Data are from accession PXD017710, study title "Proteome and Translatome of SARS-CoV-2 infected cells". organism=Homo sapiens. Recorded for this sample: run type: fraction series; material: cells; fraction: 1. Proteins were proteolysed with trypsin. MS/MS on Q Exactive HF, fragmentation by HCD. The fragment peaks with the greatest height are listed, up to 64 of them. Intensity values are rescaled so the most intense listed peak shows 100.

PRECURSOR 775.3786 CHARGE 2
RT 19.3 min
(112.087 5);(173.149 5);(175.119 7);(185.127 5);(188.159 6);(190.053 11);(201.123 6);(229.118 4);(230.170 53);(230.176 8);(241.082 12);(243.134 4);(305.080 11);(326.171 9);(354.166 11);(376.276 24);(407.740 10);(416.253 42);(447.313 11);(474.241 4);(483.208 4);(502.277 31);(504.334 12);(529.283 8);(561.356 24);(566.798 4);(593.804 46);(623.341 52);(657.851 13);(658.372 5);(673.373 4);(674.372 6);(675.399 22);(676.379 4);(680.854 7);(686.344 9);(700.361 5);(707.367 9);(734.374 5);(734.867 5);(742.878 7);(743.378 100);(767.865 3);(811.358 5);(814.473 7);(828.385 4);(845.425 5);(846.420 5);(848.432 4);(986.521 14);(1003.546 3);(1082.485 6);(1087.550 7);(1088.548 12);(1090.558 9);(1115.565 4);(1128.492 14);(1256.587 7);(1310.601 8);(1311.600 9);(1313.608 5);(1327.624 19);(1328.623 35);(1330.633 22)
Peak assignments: y1 +K(tmt) (376.276), y2 +A (447.313), y3 +G (504.334), y4 +G (561.356), y5 +N (675.399), y6++ +R (416.253), y8 +GD (1003.546), y8++ (502.277), y9++ +E (566.798), y10++ +L (623.341), y11++ +D (680.854), b1 +(ac)-M(ox) (190.053), b2 +D (305.080), y5-NH3 (658.372), y6-NH3 (814.473), y6-NH3++ (407.740), y8-NH3 (986.521), y9-NH3 (1115.565), b2-CH4SO (241.082), b3-CH4SO (354.166), b4-CH4SO (483.208), b7-CH4SO (811.358), precursor-CH4SO++ (743.378), R-NH3 immonium (112.087), intact tag (230.170)
Best candidate: (ac)-M(ox)DLEGDRNGGAK(tmt) [0.99]
Calculated mass: 1548.7405 Da; Cleavages seen: 10 of 11